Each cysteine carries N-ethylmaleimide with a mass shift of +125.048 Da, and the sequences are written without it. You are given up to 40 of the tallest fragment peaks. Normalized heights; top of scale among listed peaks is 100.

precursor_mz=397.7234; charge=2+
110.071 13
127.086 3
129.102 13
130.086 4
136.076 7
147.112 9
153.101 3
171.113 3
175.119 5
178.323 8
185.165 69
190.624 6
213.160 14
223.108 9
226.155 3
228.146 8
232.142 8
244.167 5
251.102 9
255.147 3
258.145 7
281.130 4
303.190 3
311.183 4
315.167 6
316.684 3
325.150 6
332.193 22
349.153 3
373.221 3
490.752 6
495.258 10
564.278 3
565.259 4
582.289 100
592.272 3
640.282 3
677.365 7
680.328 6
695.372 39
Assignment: VLSYGQK
Conf.: confident, 98%
PTMs: none | Formula: C36H59N9O11 | Error: -1.5 ppm | Share of listed intensity explained: 76% | Backbone bonds with an ion: 5 of 6 | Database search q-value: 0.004 | Neutral mass: 793.432 Da
Assignments:
110.071 13 ?
127.086 3 ?
129.102 13 y1-H2O
130.086 4 y1-NH3
136.076 7 Y immonium
147.112 9 y1
153.101 3 ?
171.113 3 ?
175.119 5 ?
178.323 8 ?
185.165 69 a2
190.624 6 ?
213.160 14 b2
223.108 9 internal-SY-CO
226.155 3 ?
228.146 8 ?
232.142 8 ?
244.167 5 ?
251.102 9 internal-SY
255.147 3 ?
258.145 7 y2-NH3
281.130 4 ?
303.190 3 ?
311.183 4 ?
315.167 6 y3-NH3
316.684 3 ?
325.150 6 ?
332.193 22 y3
349.153 3 internal-YGQ
373.221 3 ?
490.752 6 ?
495.258 10 y4
564.278 3 y5-H2O
565.259 4 y5-NH3
582.289 100 y5
592.272 3 ?
640.282 3 ?
677.365 7 y6-H2O
680.328 6 ?
695.372 39 y6

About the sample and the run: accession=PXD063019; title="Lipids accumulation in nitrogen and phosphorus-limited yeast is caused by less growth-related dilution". Organisms in this study: Yarrowia lipolytica and Rhodotorula toruloides. Conditions of this sample: strain: IFO0880; material: cells; method: label-free data-dependent acquisition, Orbitrap Fusion Lumos. enzyme=trypsin. Ion dissociation was performed by HCD.